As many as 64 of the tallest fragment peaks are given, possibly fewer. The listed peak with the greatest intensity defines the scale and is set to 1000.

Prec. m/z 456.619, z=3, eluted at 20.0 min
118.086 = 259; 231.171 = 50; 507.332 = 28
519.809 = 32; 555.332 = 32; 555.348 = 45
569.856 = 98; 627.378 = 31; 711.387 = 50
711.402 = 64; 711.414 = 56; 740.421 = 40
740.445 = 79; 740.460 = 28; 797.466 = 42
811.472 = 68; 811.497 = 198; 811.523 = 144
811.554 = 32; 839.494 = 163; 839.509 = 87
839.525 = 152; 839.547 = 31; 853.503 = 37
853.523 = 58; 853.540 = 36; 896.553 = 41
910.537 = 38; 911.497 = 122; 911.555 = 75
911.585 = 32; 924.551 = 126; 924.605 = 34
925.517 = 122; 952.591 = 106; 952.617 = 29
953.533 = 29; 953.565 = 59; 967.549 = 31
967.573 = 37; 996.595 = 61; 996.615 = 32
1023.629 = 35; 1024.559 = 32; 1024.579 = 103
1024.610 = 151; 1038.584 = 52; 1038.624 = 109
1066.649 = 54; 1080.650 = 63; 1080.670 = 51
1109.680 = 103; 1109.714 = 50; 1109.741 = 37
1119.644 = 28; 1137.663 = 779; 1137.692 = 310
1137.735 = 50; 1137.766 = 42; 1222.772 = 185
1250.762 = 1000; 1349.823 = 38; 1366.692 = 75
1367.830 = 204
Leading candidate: RKEVLGGVIAGGLV - secure
Molecular formula: C61H110N18O17; Calculated monoisotopic mass: 1366.8296 Da; Matched intensity: 43%; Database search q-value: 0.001; Source protein: Syndecan-1 (SDC1, P18827); Observed mass: 1366.835 Da; Stretches of unproven order: R1-G7
Ions assigned:
118.086 = 259 = y1; 231.171 = 50 = y2; 507.332 = 28 = unknown
519.809 = 32 = unknown; 555.332 = 32 = unknown; 555.348 = 45 = unknown
569.856 = 98 = unknown; 627.378 = 31 = unknown; 711.387 = 50 = unknown
711.402 = 64 = unknown; 711.414 = 56 = unknown; 740.421 = 40 = unknown
740.445 = 79 = b7; 740.460 = 28 = unknown; 797.466 = 42 = unknown
811.472 = 68 = unknown; 811.497 = 198 = unknown; 811.523 = 144 = unknown
811.554 = 32 = unknown; 839.494 = 163 = unknown; 839.509 = 87 = b8
839.525 = 152 = unknown; 839.547 = 31 = unknown; 853.503 = 37 = unknown
853.523 = 58 = unknown; 853.540 = 36 = unknown; 896.553 = 41 = unknown
910.537 = 38 = unknown; 911.497 = 122 = unknown; 911.555 = 75 = unknown
911.585 = 32 = unknown; 924.551 = 126 = unknown; 924.605 = 34 = unknown
925.517 = 122 = unknown; 952.591 = 106 = b9; 952.617 = 29 = unknown
953.533 = 29 = unknown; 953.565 = 59 = unknown; 967.549 = 31 = unknown
967.573 = 37 = unknown; 996.595 = 61 = unknown; 996.615 = 32 = unknown
1023.629 = 35 = b10; 1024.559 = 32 = unknown; 1024.579 = 103 = unknown
1024.610 = 151 = unknown; 1038.584 = 52 = unknown; 1038.624 = 109 = unknown
1066.649 = 54 = unknown; 1080.650 = 63 = b11; 1080.670 = 51 = unknown
1109.680 = 103 = a12; 1109.714 = 50 = unknown; 1109.741 = 37 = unknown
1119.644 = 28 = unknown; 1137.663 = 779 = b12; 1137.692 = 310 = unknown
1137.735 = 50 = unknown; 1137.766 = 42 = unknown; 1222.772 = 185 = unknown
1250.762 = 1000 = b13; 1349.823 = 38 = unknown; 1366.692 = 75 = unknown
1367.830 = 204 = p

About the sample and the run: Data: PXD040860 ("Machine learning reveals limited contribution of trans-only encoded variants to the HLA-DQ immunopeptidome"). The sample was sourced from Homo sapiens. Recorded for this sample: run type: fraction series; strain: IHW09090; material: HLA-homozygous B lymphoblastoid cells; medium: RPMI with 15% fetal bovine serum and sodium pyruvate; extract: HLA-DQ-bound peptides (SPVL3 antibody affinity eluate); fraction: RP-HPLC fraction 22. These are peptides measured without any protease digest. Measured on TripleTOF 5600.